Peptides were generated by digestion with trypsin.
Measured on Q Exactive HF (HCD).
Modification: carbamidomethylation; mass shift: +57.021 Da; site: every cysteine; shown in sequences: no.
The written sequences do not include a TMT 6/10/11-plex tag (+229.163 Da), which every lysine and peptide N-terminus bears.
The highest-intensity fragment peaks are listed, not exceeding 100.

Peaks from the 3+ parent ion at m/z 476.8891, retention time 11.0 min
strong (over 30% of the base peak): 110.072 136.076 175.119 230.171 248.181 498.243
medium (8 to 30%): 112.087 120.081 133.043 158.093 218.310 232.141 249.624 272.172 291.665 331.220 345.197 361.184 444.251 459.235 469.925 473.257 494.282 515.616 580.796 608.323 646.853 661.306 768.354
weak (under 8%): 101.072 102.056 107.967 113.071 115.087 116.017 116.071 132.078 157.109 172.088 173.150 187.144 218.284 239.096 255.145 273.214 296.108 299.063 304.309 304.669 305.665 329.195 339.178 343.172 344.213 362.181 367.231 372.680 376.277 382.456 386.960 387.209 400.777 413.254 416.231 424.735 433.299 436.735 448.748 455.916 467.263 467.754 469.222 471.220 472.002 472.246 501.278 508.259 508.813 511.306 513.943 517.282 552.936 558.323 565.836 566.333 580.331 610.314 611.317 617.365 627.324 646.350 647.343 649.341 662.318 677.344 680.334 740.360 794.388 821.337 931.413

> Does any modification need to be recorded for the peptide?
No.

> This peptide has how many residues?
The peptide has 9 residues.

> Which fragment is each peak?
110.072: Imm-H
175.119: y1
498.243: y4
136.076: Imm-Y
230.171: cleaved tag
133.043: Imm-C(cam)
361.184: y3
608.323: b3
232.141: y2
768.354: b4
494.282: b2
249.624: y4²⁺
112.087: Imm-R-NH3
661.306: y5
158.093: y1-NH3
331.220: b1
740.360: a4
471.220: precursor-NH3³⁺
931.413: b5
102.056: Imm-E
157.109: y1-H2O
821.337: y6
343.172: y3-H2O
580.331: a3
172.088: y3-H2O²⁺

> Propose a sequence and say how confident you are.
TYNCYHEGR
Conf.: 99%

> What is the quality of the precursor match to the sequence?
The theoretical m/z is 476.8891, which gives an error of 0.0 ppm.